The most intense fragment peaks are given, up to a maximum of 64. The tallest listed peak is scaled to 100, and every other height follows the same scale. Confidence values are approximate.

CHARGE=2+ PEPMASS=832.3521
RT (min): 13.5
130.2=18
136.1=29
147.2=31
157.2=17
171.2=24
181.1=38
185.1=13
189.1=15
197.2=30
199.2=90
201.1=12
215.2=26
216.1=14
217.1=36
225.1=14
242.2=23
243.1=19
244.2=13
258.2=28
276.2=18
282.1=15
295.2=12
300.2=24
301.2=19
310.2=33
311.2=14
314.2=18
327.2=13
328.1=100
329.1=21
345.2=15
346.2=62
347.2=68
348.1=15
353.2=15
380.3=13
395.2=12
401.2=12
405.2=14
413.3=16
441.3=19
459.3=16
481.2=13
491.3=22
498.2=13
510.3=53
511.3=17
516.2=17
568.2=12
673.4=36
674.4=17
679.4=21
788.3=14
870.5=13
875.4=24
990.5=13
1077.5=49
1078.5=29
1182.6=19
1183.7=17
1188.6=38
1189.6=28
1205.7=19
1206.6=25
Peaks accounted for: y1+ at 147.2, y2+ at 276.2, y3+ at 347.2, y4+ at 510.3, y5+ at 673.4, y6+ at 788.3, y7+ at 875.4, y8+ at 990.5, y9+ at 1077.5, y10+ at 1205.7, b2+ at 217.1, b3+ at 346.2, b4+ at 459.3, y2-H2O+ at 258.2, b2-H2O+ at 199.2, b3-H2O+ at 328.1, b4-H2O+ at 441.3, a2+ at 189.1, Imm-Y at 136.1, y4+ isotope at 511.3, y9+ isotope at 1078.5
Top candidate: ESEIQSDSDYYAEK
Conf.: 99%
Modifications: none
Formula: C70H102N16O31
Explained intensity: 49%
Bonds covered: 12 of 13
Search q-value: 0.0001
Observed mass: 1662.690 Da
Residues whose order the peaks leave open: E1-S2

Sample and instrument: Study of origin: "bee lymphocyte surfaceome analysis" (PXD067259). organism=Apis mellifera. The study maps the cell surface proteome (surfaceome) of honey bee hemocytes to catalogue proteins that mediate immune cell interactions. Hemocytes were shaved with trypsin to release surface peptides, which were analysed by shotgun proteomics alongside transcriptomics. The sample: material: hemocytes; extract: cell-surface tryptic shaving peptides. The protease here was trypsin. Recorded with HCD fragmentation (instrument: Orbitrap Exploris 240). MS2 resolution: low (0.5 m/z tolerance).